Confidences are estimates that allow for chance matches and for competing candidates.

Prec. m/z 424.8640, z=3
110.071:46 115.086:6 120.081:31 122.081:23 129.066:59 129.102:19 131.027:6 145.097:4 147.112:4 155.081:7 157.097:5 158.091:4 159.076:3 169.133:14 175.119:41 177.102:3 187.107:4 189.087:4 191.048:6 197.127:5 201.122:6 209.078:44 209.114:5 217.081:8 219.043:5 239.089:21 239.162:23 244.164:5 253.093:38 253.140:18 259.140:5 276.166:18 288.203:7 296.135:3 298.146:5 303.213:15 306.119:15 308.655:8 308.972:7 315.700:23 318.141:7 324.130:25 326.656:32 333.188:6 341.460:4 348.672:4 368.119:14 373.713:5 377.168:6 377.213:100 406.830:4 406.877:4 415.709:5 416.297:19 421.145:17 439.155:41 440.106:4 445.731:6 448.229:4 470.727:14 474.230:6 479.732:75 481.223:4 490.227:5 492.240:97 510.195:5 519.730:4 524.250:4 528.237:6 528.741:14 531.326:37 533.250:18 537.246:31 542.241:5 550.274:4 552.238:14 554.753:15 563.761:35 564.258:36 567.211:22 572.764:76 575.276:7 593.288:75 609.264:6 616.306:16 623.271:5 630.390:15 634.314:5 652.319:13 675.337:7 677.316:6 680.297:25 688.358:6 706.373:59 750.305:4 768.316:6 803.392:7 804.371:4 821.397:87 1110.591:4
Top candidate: GAAN(deam)HDLTDTTR, 99%
Order not fixed by the main ion series: G1-A2
Labelled peaks: {"y1+": 175.119, "y2+": 276.166, "y3+": 377.213, "y4+": 492.240, "y5+": 593.288, "y6+": 706.373, "y7+": 821.397, "y8++": 479.732, "y9++": 537.246, "y10++": 572.764, "b2+": 129.066, "b6+": 567.211, "b7+": 680.297, "y1-NH3+": 158.091, "y2-NH3+": 259.140, "y4-H2O+": 474.230, "y5-H2O+": 575.276, "y6-H2O+": 688.358, "y7-H2O+": 803.392, "y7-NH3+": 804.371, "y8-H2O++": 470.727, "y9-H2O++": 528.237, "y10-H2O++": 563.761, "internal TD-CO": 189.087, "internal TD": 217.081, "internal N(deam)H": 253.093, "internal AN(deam)H": 324.130, "internal N(deam)HD": 368.119, "internal AN(deam)HD": 439.155, "H immonium": 110.071, "y10-H2O++ 13C": 564.258}

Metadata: Sample origin: Homo sapiens. The sample was digested using trypsin. Precursor fragmentation: HCD.